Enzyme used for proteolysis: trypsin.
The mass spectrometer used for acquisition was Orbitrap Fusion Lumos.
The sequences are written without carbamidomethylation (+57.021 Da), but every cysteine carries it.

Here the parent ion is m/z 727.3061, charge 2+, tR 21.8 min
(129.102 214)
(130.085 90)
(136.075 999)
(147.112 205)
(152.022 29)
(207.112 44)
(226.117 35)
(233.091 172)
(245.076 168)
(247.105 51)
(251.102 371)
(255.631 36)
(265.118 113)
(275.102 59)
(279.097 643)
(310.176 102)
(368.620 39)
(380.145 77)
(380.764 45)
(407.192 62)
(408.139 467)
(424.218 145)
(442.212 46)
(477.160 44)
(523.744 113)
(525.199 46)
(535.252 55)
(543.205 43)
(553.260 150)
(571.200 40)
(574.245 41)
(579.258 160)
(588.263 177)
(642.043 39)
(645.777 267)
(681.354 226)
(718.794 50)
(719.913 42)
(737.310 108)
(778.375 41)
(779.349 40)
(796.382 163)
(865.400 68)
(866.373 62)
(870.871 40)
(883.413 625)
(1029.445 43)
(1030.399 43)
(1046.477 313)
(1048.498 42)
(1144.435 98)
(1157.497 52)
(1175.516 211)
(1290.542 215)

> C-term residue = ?
K, lysine.

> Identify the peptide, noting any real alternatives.
YDEYSDKENYK
Posterior probability: 99%

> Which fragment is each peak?
147.112 (y1), 310.176 (y2), 424.218 (y3), 553.260 (y4), 681.354 (y5), 796.382 (y6), 883.413 (y7), 442.212 (y7(2+)), 1046.477 (y8), 523.744 (y8(2+)), 1175.516 (y9), 588.263 (y9(2+)), 1290.542 (y10), 645.777 (y10(2+)), 279.097 (b2), 408.139 (b3), 571.200 (b4), 1030.399 (b8), 1144.435 (b9), 129.102 (y1-H2O), 130.085 (y1-NH3), 407.192 (y3-NH3), 535.252 (y4-H2O), 778.375 (y6-H2O), 779.349 (y6-NH3), 865.400 (y7-H2O), 1029.445 (y8-NH3), 579.258 (y9-H2O(2+)), 251.102 (a2), 380.145 (a3), 543.205 (a4), 718.794 (prec-NH3(2+)), 245.076 (int(DE)), 136.075 (immonium Y)